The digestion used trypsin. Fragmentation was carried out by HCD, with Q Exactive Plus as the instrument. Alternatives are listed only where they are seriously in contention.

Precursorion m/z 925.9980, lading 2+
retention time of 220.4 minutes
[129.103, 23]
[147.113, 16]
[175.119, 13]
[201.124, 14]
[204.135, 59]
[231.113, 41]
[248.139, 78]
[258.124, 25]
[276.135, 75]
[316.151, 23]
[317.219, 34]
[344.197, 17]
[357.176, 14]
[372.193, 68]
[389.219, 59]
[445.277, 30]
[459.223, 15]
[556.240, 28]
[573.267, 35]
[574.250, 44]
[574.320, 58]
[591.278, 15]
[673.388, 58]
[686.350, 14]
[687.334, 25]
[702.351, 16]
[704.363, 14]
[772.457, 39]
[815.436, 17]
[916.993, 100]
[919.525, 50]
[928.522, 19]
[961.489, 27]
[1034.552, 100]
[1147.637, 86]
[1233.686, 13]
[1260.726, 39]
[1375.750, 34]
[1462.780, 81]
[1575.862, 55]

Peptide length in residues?
16 residues long.

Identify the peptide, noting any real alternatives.
1) QFLSDLLDFVVEQIGK 99%

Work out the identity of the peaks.
y1-H2O: 129.103
y1: 147.113
int(LS): 201.124
y2: 204.135
a2: 248.139
b2-H2O: 258.124
b2: 276.135
int(LSD): 316.151
y3: 317.219
int(VEQ): 357.176
b3-NH3: 372.193
b3: 389.219
y4: 445.277
b4-NH3: 459.223
b5-H2O: 573.267
b5-NH3: 574.250
y5: 574.320
b5: 591.278
y6: 673.388
b6-H2O: 686.350
b6-NH3: 687.334
b6: 704.363
y7: 772.457
prec-H2O++: 916.993
y8: 919.525
y9: 1034.552
y10: 1147.637
y11: 1260.726
y12: 1375.750
y13: 1462.780
y14: 1575.862